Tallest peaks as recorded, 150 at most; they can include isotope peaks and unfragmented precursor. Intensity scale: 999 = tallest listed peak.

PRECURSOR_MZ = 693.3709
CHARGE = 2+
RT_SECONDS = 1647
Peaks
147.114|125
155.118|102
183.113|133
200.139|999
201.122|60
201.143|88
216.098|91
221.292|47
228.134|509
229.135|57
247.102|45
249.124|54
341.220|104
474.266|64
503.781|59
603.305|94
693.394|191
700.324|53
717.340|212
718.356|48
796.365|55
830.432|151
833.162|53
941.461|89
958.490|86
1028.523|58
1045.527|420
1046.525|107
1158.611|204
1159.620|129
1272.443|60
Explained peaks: [(147.114, "y1+ +K"), (474.266, "y4+ +NNV"), (603.305, "y5+ +E"), (717.340, "y6+ +N"), (830.432, "y7+ +I"), (958.490, "y8+ +Q"), (1045.527, "y9+ +S"), (1158.611, "y10+ +I"), (228.134, "b2+ +NI"), (341.220, "b3+ +I"), (700.324, "y6-NH3+"), (941.461, "y8-NH3+"), (200.139, "a2+"), (183.113, "int IS-H2O"), (201.122, "int IS"), (216.098, "int SQ"), (201.143, "a2+ 13C"), (229.135, "b2+ 13C"), (1046.525, "y9+ 13C"), (1159.620, "y10+ 13C")]
Best candidate: NIISQINENNVK (secure)
Modifications: none
Molecular formula: C58H100N18O21
Monoisotopic mass: 1384.7310 Da
Share of listed intensity explained: 83%
Bond coverage: 8 of 11
Observed mass: 1384.727 Da
Order not fixed by the main ion series: N1-I2, N9-V11

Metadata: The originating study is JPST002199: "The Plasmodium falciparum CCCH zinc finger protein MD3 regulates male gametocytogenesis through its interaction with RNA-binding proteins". Digestion: trypsin. The technique used to fragment the peptides was HCD.